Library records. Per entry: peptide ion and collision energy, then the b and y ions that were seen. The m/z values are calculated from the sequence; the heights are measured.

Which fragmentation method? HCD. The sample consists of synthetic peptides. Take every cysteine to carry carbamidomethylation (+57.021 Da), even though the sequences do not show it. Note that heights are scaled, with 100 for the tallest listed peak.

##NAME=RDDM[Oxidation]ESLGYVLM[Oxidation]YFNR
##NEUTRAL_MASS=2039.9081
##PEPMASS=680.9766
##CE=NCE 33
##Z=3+
mass/charge	INTENSITY %	Ion
175.119	45	y1
272.135	8	b2
289.162	13	y2
373.668	7	y5^2+
375.640	8	b6^2+
387.162	11	b3
430.210	6	y6^2+
436.230	24	y3
460.693	13	b8^2+
534.198	9	b4
599.294	64	y4
663.240	9	b5
746.329	41	y5
750.272	27	b6
859.413	69	y6
863.356	15	b7
920.378	100	b8
958.482	16	y7
1083.441	74	b9
1178.566	7	y9
1182.510	27	b10

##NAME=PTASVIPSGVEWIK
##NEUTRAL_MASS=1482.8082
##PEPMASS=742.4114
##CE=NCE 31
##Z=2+
mass/charge	INTENSITY %	Ion
147.113	8	y1
199.108	26	b2
260.197	7	y2
270.145	23	b3
357.177	35	b4
446.276	12	y3
456.245	32	b5
458.250	4	y8^2+
514.792	1	y9^2+
569.329	12	b6
575.319	10	y4
666.382	4	b7
674.387	1	y5
731.409	5	y6
810.436	1	b9
818.441	6	y7
909.504	1	b10
915.493	100	y8
1028.578	28	y9
1038.547	5	b11
1127.646	6	y10
1214.678	10	y11
1224.626	1	b12
1285.715	12	y12
1337.710	1	b13
1386.763	4	y13

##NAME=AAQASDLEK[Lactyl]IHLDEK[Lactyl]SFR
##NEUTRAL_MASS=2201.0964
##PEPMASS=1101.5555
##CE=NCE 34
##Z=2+
mass/charge	INTENSITY %	Ion
143.081	9	b2
175.119	13	y1
271.140	32	b3
322.187	5	y2
342.177	13	b4
409.219	9	y3
429.209	3	b5
544.236	6	b6
609.336	18	y4
708.878	4	y10^2+
738.378	42	y5
829.941	3	y12^2+
853.405	27	y6
966.489	38	y7
986.479	6	b9
1103.548	100	y8
1216.632	41	y9
1236.622	3	b11
1416.748	28	y10
1545.791	18	y11
1658.875	10	y12
1773.902	8	y13
1860.934	11	y14
1931.971	5	y15